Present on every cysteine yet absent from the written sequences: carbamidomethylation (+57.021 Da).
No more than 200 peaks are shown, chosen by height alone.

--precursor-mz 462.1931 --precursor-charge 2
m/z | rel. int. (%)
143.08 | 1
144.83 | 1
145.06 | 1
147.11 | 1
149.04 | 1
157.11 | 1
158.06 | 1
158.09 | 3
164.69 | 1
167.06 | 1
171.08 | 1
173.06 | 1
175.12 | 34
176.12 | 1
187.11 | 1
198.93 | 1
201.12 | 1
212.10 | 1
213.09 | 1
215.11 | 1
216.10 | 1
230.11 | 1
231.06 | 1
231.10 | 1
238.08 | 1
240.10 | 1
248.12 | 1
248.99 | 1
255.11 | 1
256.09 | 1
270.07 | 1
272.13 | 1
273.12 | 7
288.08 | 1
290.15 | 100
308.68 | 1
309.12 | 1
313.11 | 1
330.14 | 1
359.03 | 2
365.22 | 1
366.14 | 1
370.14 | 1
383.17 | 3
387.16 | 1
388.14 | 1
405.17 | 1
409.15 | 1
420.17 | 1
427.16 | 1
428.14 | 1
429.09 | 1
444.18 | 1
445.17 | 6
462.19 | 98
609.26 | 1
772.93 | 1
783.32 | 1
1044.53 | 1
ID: no reliable match
Precursor neutral mass: 922.372 Da

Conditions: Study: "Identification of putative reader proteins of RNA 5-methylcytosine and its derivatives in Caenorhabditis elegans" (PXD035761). Species of origin: Caenorhabditis elegans. Proteolysis: trypsin. Measured on Q Exactive. These are deconvoluted peaks, so an ion of higher charge, the precursor included, can appear at its 1+ m/z.